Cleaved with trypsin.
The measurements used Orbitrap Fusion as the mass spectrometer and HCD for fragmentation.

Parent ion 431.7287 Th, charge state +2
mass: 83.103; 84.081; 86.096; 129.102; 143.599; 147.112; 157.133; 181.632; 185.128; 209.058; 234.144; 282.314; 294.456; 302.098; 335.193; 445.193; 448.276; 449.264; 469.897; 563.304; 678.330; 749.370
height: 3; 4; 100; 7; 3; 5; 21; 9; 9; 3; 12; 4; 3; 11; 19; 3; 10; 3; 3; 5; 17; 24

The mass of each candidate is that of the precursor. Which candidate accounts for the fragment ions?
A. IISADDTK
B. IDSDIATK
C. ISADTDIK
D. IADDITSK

Final answer: D, IADDITSK.

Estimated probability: 0.99
Labelled peaks:
147.112,y1
234.144,y2
335.193,y3
448.276,y4
563.304,y5
678.330,y6
749.370,y7
185.128,b2
129.102,y1-18
157.133,a2
302.098,int. ADD
445.193,int. DDIT
84.081,immonium K-17
86.096,immonium L/I